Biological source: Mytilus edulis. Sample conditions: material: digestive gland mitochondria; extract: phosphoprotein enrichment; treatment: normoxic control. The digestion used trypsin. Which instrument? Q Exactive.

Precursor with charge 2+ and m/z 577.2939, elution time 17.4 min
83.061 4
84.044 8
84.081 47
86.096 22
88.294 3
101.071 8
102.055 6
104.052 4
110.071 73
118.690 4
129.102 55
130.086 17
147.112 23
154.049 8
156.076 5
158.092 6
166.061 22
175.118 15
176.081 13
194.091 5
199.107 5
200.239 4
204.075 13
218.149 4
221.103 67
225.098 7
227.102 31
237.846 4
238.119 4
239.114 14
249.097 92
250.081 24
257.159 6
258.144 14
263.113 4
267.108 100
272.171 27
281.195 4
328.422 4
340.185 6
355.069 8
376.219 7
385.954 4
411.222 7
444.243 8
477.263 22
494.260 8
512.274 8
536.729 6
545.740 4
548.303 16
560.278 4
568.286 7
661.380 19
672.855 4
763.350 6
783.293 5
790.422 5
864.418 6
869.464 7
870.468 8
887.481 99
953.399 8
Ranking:
  EHPEIATTQK (confidence 0.99)
Modified residues: none | Theoretical neutral mass: 1152.5775 Da | Mass error: -3.7 ppm | Matched intensity: 68% | Protein match: SPAG9 (MEDL_18120, A0A8S3RA38) | Taxon: Mytilus edulis | Precursor neutral mass: 1152.573 Da
What each peak is:
- y1, 147.112
- y3, 376.219
- y4, 477.263
- y5, 548.303
- y6, 661.380
- y7, 790.422
- y8, 887.481
- y8^2, 444.243
- b2, 267.108
- y1-H2O, 129.102
- y1-NH3, 130.086
- y2-H2O, 257.159
- y2-NH3, 258.144
- y8-H2O, 869.464
- b2-H2O, 249.097
- a1, 102.055
- a2, 239.114
- prec-H2O^2, 568.286
- internal PE-CO, 199.107
- internal PE, 227.102
- internal PEI, 340.185
- internal PEIA, 411.222
- Imm-E-H2O, 84.044
- Imm-K-NH3, 84.081
- Imm-L/I, 86.096
- Imm-Q, 101.071
- Imm-H, 110.071